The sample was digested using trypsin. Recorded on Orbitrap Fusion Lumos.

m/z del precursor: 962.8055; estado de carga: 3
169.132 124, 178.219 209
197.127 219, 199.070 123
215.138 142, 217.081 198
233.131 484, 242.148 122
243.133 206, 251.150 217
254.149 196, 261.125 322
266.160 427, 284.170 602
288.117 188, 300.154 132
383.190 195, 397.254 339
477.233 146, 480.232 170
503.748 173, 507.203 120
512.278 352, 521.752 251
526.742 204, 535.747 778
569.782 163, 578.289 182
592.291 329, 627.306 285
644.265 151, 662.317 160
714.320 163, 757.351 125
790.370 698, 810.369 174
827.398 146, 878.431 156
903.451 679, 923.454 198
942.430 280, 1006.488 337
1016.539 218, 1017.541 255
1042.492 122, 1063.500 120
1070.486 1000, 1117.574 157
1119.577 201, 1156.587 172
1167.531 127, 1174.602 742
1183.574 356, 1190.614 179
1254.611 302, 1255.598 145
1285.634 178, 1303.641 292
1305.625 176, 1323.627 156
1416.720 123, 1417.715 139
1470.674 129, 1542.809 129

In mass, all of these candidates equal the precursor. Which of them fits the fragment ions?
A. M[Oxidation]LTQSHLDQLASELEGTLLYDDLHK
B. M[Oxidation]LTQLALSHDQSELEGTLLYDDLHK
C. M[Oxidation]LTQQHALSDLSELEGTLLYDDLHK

A, M[Oxidation]LTQSHLDQLASELEGTLLYDDLHK.

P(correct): 99%
Peak identities: b2-CH4SO = 197.127 | int(SE-H2O) = 199.070 | int(LT) = 215.138 | int(SE) = 217.081 | a2 = 233.131 | int(QL) = 242.148 | int(EL) = 243.133 | int(HL) = 251.150 | b2 = 261.125 | y2-H2O = 266.160 | y2 = 284.170 | int(ASE) = 288.117 | int(LEG) = 300.154 | y3 = 397.254 | int(LYDD) = 507.203 | y4 = 512.278 | b9-H2O++ = 526.742 | b9++ = 535.747 | b10++ = 592.291 | y5 = 627.306 | b12-H2O++ = 662.317 | b6 = 714.320 | y6 = 790.370 | b7-NH3 = 810.369 | b7 = 827.398 | b8-CH4SO = 878.431 | y7 = 903.451 | b8 = 942.430 | b9-CH4SO = 1006.488 | y8 = 1016.539 | y8 isotope = 1017.541 | a9 = 1042.492 | b9 = 1070.486 | y9 = 1117.574 | b10-CH4SO = 1119.577 | y10-H2O = 1156.587 | y10 = 1174.602 | b10 = 1183.574 | b11-CH4SO = 1190.614 | b11 = 1254.611 | y11-H2O = 1285.634 | y11 = 1303.641 | b12-H2O = 1323.627 | y12 = 1416.720 | y12 isotope = 1417.715 | b13 = 1470.674